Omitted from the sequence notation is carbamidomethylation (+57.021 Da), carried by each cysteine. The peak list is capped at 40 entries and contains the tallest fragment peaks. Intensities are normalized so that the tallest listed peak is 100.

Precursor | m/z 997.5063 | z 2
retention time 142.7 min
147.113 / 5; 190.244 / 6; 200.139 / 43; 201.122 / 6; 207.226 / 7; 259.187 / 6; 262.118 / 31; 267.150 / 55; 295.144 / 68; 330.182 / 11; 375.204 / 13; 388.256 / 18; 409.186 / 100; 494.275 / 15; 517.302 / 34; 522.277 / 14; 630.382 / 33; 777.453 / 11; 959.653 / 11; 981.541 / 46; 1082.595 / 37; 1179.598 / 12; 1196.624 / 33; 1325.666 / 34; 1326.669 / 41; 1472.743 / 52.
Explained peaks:
* 147.113 = y1
* 262.118 = internal FN
* 267.150 = a2
* 295.144 = b2
* 375.204 = internal FNI
* 388.256 = y4
* 409.186 = b3
* 494.275 = a4
* 517.302 = y5
* 522.277 = b4
* 630.382 = y6
* 777.453 = y7
* 981.541 = y9
* 1082.595 = y10
* 1179.598 = y11-NH3
* 1196.624 = y11
* 1325.666 = y12
* 1326.669 = y12 13C
* 1472.743 = y13
Sequences that fit:
  FFNIFENTGFFIEAGLK: secure, 99%
Modified residues: none
Elemental formula: C98H136N20O25
Calculated monoisotopic mass: 1992.9985 Da
Mass error: -0.3 ppm
Share of listed intensity explained: 88%
Source protein: Outer membrane protein beta-barrel domain-containing protein (B9G79_13160, A0A1Z3NAE6)
Location: 171-187
Observed mass: 1992.998 Da
Order not fixed by the main ion series: G9-F10, A14-L16

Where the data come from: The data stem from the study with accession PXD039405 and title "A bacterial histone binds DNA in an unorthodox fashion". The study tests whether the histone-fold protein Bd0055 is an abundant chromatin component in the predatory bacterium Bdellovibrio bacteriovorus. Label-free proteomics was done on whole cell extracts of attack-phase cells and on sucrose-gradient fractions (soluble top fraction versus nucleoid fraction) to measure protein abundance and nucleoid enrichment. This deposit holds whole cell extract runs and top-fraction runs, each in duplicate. The sample: organism: Bdellovibrio bacteriovorus; material: cells; extract: whole cell extract; method: Q Exactive, HCD, 120 min gradient. enzyme=trypsin. Frag. method: HCD.